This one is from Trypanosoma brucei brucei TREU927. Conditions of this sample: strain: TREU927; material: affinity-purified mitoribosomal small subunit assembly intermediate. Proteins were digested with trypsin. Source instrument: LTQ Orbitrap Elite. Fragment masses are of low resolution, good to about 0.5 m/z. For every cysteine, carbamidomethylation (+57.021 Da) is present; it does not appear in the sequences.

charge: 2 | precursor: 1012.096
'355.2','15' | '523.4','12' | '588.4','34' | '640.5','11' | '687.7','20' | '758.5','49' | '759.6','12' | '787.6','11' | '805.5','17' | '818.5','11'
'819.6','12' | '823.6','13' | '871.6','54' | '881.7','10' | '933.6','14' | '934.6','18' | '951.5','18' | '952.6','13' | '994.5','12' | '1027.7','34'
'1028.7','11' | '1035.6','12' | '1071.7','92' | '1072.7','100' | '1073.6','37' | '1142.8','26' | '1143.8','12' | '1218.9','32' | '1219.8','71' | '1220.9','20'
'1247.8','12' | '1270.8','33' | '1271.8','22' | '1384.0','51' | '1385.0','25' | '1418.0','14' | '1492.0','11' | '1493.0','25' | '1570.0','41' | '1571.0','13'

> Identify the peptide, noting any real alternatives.
LQLVSVLQDGVLAVDVLNK, 99%

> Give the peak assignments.
b3 at 355.2; b5-H2O at 523.4; y5 at 588.4; b6 at 640.5; y6 at 687.7; y7 at 758.5; y7 isotope at 759.6; y8 at 871.6; b8 at 881.7; y10 at 1027.7; y10 isotope at 1028.7; b10-H2O at 1035.6; y11 at 1142.8; y11 isotope at 1143.8; b12-H2O at 1247.8; y12 at 1270.8; y12 isotope at 1271.8; y13 at 1384.0; y13 isotope at 1385.0; b14-H2O at 1418.0; y15 at 1570.0; y15 isotope at 1571.0

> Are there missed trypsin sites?
Missed sites: 0.

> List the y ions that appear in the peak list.
y5, y6, y7, y8, y10, y11, y12, y13 and y15.

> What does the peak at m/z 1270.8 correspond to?
m/z 1270.8 represents y12, namely the last 12 residues (QDGVLAVDVLNK), charge 1+.

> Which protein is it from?
Uncharacterized protein (25N14.160, Q586K1), residues 313 to 331.